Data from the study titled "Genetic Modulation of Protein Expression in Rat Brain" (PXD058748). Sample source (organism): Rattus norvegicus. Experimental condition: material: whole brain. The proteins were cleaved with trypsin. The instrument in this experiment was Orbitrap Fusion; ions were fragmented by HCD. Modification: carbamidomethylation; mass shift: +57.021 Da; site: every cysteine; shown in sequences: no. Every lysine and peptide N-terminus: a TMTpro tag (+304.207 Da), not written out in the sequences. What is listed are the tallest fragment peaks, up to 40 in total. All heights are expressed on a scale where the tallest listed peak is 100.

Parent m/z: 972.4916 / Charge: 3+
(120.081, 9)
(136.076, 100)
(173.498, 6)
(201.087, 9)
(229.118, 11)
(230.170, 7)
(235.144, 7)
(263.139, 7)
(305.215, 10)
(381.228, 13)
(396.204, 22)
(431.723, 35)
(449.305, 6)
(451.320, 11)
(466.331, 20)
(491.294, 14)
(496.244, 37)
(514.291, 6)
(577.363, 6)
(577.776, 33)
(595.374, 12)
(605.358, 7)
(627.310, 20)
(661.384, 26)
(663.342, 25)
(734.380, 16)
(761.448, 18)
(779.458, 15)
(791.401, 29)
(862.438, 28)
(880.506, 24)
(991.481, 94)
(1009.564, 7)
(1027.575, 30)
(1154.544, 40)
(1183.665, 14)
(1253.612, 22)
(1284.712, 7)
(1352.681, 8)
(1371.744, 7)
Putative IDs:
  WGDAGAEYVVESTGIFTTM(ox)EK (99%)
Modifications: oxidation on M19 | Elemental formula: C118[13C]14H201N25[15N]4O42S | Share of listed intensity explained: 54% | Backbone bonds with an ion: 10 of 20 | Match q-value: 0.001 | Observed mass: 2914.453 Da | Order not shown by the fragments: G2-D3, E11-E20
Ions assigned:
(120.081, 9) immonium F
(136.076, 100) immonium Y
(173.498, 6) ?
(201.087, 9) internal AE
(229.118, 11) internal VE
(230.170, 7) ?
(235.144, 7) internal YV-CO
(263.139, 7) internal YV
(305.215, 10) tag ion
(381.228, 13) ?
(396.204, 22) ?
(431.723, 35) ?
(449.305, 6) ?
(451.320, 11) y_1+
(466.331, 20) ?
(491.294, 14) b_1+
(496.244, 37) ?
(514.291, 6) ?
(577.363, 6) ?
(577.776, 33) ?
(595.374, 12) ?
(605.358, 7) ?
(627.310, 20) ?
(661.384, 26) ?
(663.342, 25) b_3+
(734.380, 16) b_4+
(761.448, 18) ?
(779.458, 15) ?
(791.401, 29) b_5+
(862.438, 28) b_6+
(880.506, 24) ?
(991.481, 94) b_7+
(1009.564, 7) ?
(1027.575, 30) ?
(1154.544, 40) b_8+
(1183.665, 14) ?
(1253.612, 22) b_9+
(1284.712, 7) ?
(1352.681, 8) b_10+
(1371.744, 7) ?